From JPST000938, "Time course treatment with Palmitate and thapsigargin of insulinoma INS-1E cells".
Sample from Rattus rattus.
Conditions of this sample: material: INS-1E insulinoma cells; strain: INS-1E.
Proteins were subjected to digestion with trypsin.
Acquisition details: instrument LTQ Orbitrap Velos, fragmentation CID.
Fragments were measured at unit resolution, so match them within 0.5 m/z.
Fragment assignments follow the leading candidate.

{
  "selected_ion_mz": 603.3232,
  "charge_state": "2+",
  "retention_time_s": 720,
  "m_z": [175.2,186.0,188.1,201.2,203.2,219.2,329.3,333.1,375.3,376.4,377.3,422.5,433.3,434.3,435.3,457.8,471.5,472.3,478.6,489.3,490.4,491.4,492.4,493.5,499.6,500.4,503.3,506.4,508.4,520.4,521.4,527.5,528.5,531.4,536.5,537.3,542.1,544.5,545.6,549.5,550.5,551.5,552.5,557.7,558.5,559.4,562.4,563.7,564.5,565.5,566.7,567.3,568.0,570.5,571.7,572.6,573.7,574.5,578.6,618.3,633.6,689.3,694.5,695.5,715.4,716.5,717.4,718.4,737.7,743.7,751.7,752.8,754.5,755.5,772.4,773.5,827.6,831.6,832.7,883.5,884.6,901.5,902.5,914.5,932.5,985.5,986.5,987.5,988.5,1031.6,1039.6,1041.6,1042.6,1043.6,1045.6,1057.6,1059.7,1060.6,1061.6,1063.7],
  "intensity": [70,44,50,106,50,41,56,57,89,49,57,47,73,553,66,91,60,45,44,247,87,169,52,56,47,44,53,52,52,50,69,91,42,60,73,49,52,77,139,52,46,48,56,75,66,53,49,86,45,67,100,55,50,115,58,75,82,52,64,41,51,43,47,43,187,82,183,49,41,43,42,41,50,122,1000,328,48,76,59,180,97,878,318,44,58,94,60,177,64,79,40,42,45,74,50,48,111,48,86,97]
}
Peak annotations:
y1 +R 175.2
y3 +TV 375.3
y4 +N 489.3
y6 +PE 715.4
y7 +G 772.4
b1 +[iTRAQ8plex]-E 434.3
b2 +G 491.4
b4 +PE 717.4
b5 +N 831.6
b6 +T 932.5
b7 +V 1031.6
y7-H2O 754.5
b3-H2O 570.5
b6-H2O 914.5
b1 isotope 435.3
y4 isotope 490.4
b2 isotope 492.4
y6 isotope 716.5
b4 isotope 718.4
y7 isotope 773.5
Sequence: [iTRAQ8plex]-EGPENTVR, probability 0.99
Monoisotopic mass: 1204.6355 Da | Precursor mass error: -3.0 ppm | Explained intensity: 37% | Bond coverage: 6 of 7 | Observed mass: 1204.632 Da | Residues whose order the peaks leave open: P3-E4